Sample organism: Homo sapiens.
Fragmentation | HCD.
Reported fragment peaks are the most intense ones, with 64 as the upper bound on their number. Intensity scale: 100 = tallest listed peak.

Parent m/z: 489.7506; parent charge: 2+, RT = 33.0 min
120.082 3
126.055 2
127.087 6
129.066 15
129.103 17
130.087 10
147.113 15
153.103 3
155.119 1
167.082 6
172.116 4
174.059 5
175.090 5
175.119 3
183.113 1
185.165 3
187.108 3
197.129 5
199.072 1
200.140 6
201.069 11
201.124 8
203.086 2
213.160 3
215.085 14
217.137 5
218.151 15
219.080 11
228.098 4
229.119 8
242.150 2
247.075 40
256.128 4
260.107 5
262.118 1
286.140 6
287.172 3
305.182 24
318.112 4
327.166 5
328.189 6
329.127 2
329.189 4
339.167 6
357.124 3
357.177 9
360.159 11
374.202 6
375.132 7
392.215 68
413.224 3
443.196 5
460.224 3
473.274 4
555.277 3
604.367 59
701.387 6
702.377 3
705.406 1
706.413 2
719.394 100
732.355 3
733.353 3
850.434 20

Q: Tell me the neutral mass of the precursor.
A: Evaluating 2 × (m/z − 1.00728) gives 977.487 Da.

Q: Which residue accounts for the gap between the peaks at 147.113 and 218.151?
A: The match is alanine (A): gap 71.038, residue mass 71.037.

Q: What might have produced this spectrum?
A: GAMDLVSSAK
P(correct): 0.99
Next best: none

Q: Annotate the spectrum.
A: 129.066 [b2], 129.103 [y1-H2O], 130.087 [y1-NH3], 147.113 [y1], 175.090 [int. AM-CO], 185.165 [int. LV-CO], 187.108 [int. VS], 200.140 [y2-H2O], 201.124 [y2-NH3], 203.086 [int. AM], 213.160 [int. LV], 218.151 [y2], 219.080 [int. MD-CO], 229.119 [int. DL], 247.075 [int. MD], 260.107 [b3], 287.172 [y3-H2O], 305.182 [y3], 318.112 [int. AMD], 328.189 [int. DLV], 357.124 [b4-H2O], 360.159 [int. MDL], 374.202 [y4-H2O], 375.132 [b4], 392.215 [y4], 473.274 [y5-H2O], 604.367 [y6], 701.387 [y7-H2O], 719.394 [y7], 850.434 [y8]

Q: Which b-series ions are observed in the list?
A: b2, b3 and b4.